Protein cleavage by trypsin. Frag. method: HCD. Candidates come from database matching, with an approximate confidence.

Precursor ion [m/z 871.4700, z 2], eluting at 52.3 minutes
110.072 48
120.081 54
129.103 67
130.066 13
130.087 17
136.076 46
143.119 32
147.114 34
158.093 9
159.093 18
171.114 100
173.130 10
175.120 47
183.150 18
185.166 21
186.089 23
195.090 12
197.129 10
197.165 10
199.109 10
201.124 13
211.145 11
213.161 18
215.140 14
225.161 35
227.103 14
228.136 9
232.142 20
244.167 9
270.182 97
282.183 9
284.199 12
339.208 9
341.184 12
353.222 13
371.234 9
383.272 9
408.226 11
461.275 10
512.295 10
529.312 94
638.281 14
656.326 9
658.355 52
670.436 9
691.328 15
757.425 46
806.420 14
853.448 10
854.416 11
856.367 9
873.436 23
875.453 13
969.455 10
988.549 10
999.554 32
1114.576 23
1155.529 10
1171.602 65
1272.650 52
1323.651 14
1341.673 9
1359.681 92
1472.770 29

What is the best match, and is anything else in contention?
VAVLSTGDELVEPTVGR
Estimated probability: 99%

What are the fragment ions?
a2 = 143.119, y1-NH3 = 158.093, b2 = 171.114, int(LS-CO) = 173.130, y1 = 175.120, int(VL-CO) = 185.166, int(PT) = 199.109, int(LS) = 201.124, int(VL) = 213.161, int(EP) = 227.103, y2 = 232.142, b3 = 270.182, int(AVL) = 284.199, y5 = 529.312, y6 = 658.355, y7 = 757.425, y9 = 999.554, y10 = 1114.576, y11 = 1171.602, y12 = 1272.650, y13-H2O = 1341.673, y13 = 1359.681, y14 = 1472.770

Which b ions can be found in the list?
b2 and b3.

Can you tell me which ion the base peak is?
m/z 171.114 is identified as b2, representing the first 2 residues (VA), charge 1+.

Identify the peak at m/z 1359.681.
m/z 1359.681 represents y13, namely the last 13 residues (STGDELVEPTVGR), charge 1+.